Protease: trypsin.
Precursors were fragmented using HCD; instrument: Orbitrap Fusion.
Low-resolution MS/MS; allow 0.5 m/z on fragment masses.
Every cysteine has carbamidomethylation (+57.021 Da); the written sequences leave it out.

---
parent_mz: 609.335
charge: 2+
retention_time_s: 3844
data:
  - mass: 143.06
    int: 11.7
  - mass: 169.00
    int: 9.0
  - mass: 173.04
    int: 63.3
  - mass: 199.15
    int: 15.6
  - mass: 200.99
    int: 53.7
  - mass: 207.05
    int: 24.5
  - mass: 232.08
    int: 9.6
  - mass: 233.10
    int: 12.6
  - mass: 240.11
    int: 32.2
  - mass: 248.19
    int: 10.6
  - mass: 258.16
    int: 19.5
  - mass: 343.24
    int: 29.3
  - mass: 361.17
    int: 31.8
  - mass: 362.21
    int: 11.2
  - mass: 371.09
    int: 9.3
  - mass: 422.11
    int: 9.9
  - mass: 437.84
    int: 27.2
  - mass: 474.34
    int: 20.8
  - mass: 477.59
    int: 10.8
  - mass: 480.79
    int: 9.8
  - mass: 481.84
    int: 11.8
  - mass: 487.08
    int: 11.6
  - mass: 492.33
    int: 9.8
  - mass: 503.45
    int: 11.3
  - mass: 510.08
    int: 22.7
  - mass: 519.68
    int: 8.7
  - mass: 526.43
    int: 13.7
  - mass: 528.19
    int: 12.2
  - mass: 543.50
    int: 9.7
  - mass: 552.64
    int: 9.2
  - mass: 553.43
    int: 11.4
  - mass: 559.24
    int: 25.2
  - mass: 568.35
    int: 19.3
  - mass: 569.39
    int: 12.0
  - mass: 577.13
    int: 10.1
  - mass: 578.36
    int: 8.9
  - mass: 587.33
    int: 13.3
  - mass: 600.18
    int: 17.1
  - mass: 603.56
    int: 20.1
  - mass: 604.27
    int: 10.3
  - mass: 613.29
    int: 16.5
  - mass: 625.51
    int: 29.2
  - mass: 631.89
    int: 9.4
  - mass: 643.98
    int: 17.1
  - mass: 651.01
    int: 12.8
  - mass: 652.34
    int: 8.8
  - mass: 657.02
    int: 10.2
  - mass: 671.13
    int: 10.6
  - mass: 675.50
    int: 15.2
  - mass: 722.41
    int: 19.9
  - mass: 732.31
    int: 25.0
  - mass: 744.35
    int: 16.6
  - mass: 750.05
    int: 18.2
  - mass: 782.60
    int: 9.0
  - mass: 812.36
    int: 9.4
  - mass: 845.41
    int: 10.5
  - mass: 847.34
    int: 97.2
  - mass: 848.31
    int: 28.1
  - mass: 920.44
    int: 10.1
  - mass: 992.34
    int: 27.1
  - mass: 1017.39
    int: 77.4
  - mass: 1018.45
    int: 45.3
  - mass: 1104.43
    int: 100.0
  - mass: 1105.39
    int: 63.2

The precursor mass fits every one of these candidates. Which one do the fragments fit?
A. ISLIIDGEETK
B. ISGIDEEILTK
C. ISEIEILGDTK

Option B: ISGIDEEILTK.

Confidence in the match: secure
Ions assigned: 248.19 y(2), 361.17 y(3), 474.34 y(4), 732.31 y(6), 847.34 y(7), 480.79 y(8)++, 1017.39 y(9), 1104.43 y(10), 200.99 b(2), 258.16 b(3), 371.09 b(4), 744.35 b(7), 240.11 b(3)-H2O, 173.04 a(2), 343.24 a(4) or y(3)-H2O, 600.18 prec-H2O++, 362.21 y(3) isotope, 848.31 y(7) isotope, 1018.45 y(9) isotope, 1105.39 y(10) isotope